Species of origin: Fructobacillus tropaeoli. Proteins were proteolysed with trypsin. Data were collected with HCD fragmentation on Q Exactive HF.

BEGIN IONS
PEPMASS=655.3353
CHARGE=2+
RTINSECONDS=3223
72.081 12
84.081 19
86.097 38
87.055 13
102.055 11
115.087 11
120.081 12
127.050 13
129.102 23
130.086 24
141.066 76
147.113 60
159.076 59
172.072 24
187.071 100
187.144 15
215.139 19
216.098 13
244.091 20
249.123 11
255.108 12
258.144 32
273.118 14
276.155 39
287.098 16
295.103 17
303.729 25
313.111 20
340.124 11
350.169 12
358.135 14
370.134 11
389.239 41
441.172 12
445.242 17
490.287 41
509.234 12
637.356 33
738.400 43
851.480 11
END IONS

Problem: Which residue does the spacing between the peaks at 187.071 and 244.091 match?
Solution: Delta = 57.020; match: glycine (G) (residue mass 57.021).

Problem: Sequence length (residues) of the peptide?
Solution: Number of residues: 12.

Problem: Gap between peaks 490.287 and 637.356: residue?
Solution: Between the peaks lies a gap of 147.069, matching phenylalanine (F), for which the residue mass is 147.068.

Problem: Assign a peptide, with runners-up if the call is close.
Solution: ADGNTLTFTLEK
Assignment confidence: 99%

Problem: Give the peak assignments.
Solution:
* 84.08 = Imm-K-NH3
* 86.10 = Imm-L/I
* 87.06 = Imm-N
* 102.06 = Imm-E
* 120.08 = Imm-F
* 129.10 = y_1-H2O
* 130.09 = y_1-NH3
* 147.11 = y_1
* 159.08 = a_2
* 172.07 = internal-GN
* 187.07 = b_2
* 187.14 = internal-TL-CO
* 215.14 = internal-TL
* 216.10 = a_3
* 244.09 = b_3
* 249.12 = internal-TF
* 255.11 = internal-GNT-H2O
* 258.14 = y_2-H2O
* 273.12 = internal-GNT
* 276.16 = y_2
* 287.10 = internal-DGN
* 340.12 = b_4-H2O
* 350.17 = internal-TFT
* 358.14 = b_4
* 389.24 = y_3
* 441.17 = b_5-H2O
* 490.29 = y_4
* 637.36 = y_5
* 738.40 = y_6
* 851.48 = y_7

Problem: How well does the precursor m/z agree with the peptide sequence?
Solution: From the calculated m/z, 655.3353, an error of -0.1 ppm follows.

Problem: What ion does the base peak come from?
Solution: It is b_2 at m/z 187.071: the first 2 residues (AD), charge 1+.